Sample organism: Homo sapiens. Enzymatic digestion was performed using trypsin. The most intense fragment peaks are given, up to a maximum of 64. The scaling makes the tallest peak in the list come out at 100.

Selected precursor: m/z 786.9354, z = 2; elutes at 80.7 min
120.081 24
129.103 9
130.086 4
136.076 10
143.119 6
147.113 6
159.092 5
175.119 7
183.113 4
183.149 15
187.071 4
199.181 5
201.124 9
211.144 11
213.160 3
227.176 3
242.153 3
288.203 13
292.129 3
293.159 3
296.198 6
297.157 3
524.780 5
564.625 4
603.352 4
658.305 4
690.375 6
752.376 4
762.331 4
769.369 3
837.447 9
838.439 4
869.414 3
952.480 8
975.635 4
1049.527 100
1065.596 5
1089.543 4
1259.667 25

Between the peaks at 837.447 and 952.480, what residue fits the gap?
A gap of 115.033 fits asparagine (N) with deamidation, residue mass 115.027.

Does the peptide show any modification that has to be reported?
Modified: yes (deamidation on N7 and deamidation on N12).

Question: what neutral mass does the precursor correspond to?
The m/z less the proton mass (1.00728), all multiplied by 2, is 1571.856 Da.

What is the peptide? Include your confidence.
ISLPLPN(deam)FSSLN(deam)LR
P(correct): 98%

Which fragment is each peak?
1049.53: y9+ | 1259.67: y11+ | 120.08: imm. F | 183.15: int(LP-CO) | 288.20: y2+ | 211.14: int(LP) | 837.45: y7+ | 201.12: b2+ | 952.48: y8+ | 175.12: y1+ | 296.20: b3-H2O+ | 690.38: y6+ | 603.35: y5+ | 183.11: b2-H2O+

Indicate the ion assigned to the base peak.
That peak, m/z 1049.527, is y9+: the last 9 residues (PNFSSLNLR), charge 1+.

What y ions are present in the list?
y1, y2, y5, y6, y7, y8, y9 and y11.

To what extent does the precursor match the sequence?
The expected m/z is 786.9352, making the error +0.2 ppm.

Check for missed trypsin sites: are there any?
None were missed.